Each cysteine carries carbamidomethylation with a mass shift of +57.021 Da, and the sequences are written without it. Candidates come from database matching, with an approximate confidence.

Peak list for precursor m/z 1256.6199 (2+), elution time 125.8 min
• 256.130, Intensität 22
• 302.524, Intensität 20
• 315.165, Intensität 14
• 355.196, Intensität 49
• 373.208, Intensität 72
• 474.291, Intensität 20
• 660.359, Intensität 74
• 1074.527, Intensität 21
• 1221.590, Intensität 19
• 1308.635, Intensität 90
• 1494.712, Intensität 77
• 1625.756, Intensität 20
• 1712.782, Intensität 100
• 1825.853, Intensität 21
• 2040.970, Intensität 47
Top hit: VSSVVSQLSMWSFDEAVADVVEK - 99%
Modified residues: none | Elemental formula: C111H174N26O38S | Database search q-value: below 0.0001 | Residues the ladder does not order: V1-V4, S6-Q7, D14-V17, A18-D19, V20-K23
Annotated peaks:
ion	m/z
b3-18	256.130
int VSQ	315.165
b4-18	355.196
b4	373.208
y4	474.291
y6	660.359
y10	1074.527
y11	1221.590
y12	1308.635
y13	1494.712
y14	1625.756
y15	1712.782
y16	1825.853
y18	2040.970

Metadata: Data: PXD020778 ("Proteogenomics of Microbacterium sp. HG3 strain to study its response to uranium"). Species: Microbacterium sp. Conditions of this sample: strain: HG3. Protease used: trypsin. Mass spectrometer: Q Exactive HF.